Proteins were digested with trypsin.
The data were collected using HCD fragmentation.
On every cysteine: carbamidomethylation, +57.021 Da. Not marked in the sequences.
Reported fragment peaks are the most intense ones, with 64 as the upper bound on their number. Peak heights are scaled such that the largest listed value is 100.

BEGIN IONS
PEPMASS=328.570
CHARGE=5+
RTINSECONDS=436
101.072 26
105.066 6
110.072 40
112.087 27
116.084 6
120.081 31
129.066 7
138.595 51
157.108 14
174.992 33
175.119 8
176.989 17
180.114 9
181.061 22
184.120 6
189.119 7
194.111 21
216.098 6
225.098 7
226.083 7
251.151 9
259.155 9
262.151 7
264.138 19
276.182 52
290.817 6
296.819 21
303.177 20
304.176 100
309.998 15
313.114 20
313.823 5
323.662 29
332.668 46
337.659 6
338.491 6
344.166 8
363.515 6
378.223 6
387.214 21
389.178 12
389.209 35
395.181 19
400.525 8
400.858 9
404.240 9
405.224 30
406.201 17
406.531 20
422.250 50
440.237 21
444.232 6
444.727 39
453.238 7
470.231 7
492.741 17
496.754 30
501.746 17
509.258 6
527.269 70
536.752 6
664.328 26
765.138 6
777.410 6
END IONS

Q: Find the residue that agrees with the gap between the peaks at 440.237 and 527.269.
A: Observed difference: 87.032. Matching residue: serine (S). Residue mass: 87.032.

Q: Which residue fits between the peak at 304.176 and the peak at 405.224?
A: Taking the difference yields 101.048, in agreement with threonine (T), residue mass 101.048.

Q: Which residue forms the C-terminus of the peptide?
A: Arginine (R)

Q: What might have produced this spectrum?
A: RFTQNSQLHSHQR
P(correct): 99%
Could also be: none in contention

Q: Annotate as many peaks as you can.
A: b2 = 304.176 | y4 = 527.269 | a2 = 276.182 | y5^2 = 332.668 | imm. H = 110.072 | y7-17^2 = 444.727 | y6^2 = 389.209 | imm. F = 120.081 | b3 = 405.224 | y8^2 = 496.754 | y5-18^2 = 323.662 | imm. R-17 = 112.087 | imm. Q = 101.072 | y5 = 664.328 | b3-18^2 = 194.111 | y3 = 440.237 | b3-18 = 387.214 | y2 = 303.177 | y4^2 = 264.138 | y1-18 = 157.108 | LH internal = 251.151 | y1 = 175.119 | y7^2 = 453.238 | HS internal = 225.098 | y4-18 = 509.258 | SQ internal = 216.098 | y7-18^2 = 444.232 | y6 = 777.410

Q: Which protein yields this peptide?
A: Zinc finger protein 224 (ZNF224, Q9NZL3), residues 576 to 588.

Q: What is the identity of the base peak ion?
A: That peak, m/z 304.176, is b2: the first 2 residues (RF), charge 1+.

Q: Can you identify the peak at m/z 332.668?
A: m/z 332.668: y5^2, the last 5 residues (HSHQR), charge 2+.